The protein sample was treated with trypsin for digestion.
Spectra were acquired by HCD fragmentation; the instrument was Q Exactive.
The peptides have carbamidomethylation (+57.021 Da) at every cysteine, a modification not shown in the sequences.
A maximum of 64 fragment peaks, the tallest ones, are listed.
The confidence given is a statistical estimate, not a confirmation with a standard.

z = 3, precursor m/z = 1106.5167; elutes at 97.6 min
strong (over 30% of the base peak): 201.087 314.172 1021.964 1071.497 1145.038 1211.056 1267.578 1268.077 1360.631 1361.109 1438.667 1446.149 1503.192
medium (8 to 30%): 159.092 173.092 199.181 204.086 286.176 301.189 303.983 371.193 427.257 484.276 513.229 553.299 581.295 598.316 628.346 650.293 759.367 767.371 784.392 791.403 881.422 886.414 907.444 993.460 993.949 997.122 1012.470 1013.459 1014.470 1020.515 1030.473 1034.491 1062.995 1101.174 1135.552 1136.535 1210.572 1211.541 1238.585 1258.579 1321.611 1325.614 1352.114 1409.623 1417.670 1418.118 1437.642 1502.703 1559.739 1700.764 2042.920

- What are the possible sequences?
  AEILGNWNMFVGSQATNYGEDLTRHHDEL
Probability correct: 99%
Alternatives: none close

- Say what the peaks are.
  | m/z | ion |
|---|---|
| 314.172 | b(3) |
| 1268.077 | y(22)(2+)+i |
| 201.087 | b(2) |
| 1021.964 | y(18)(2+) |
| 1446.149 | y(25)(2+) |
| 1267.578 | y(22)(2+) |
| 1145.038 | y(20)(2+) |
| 1503.192 | y(26)(2+)+i |
| 1071.497 | y(19)(2+) |
| 1360.631 | y(23)(2+) |
| 1210.572 | y(21)(2+) |
| 1325.614 | b(24)-18(2+) |
| 173.092 | a(2) |
| 1437.642 | y(25)-17(2+) |
| 513.229 | y(4) |
| 581.295 | b(6)-17 |
| 286.176 | a(3) |
| 1321.611 | y(11) |
| 1020.515 | y(8) |
| 1136.535 | y(20)-17(2+) |
| 427.257 | b(4) |
| 1502.703 | y(26)(2+) |
| 907.444 | y(7) |
| 993.460 | y(17)(2+) |
| 784.392 | b(7) |
| 2042.920 | y(18) |
| 767.371 | b(7)-17 |
| 1013.459 | y(18)-17(2+) |
| 650.293 | y(5) |
| 1352.114 | y(23)-17(2+) |
| 881.422 | b(8)-17 |
| 159.092 | imm W |
| 1258.579 | b(11)-17 |
| 598.316 | b(6) |
| 1135.552 | y(9) |
| 1012.470 | b(9)-17 |
| 484.276 | b(5) |
| 1062.995 | y(19)-17(2+) |

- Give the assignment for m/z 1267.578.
  Ion y(22)(2+) is the peak at m/z 1267.578: the last 22 residues (NMFVGSQATNYGEDLTRHHDEL), charge 2+.

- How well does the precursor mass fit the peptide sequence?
  The calculated m/z is 1106.5142, so the error is +2.3 ppm.

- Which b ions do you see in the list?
  b2, b3, b4, b5, b6 and b7.

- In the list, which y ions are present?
  y4, y5, y7, y8, y9, y11, y17, y18, y19, y20, y21, y22, y23, y25 and y26.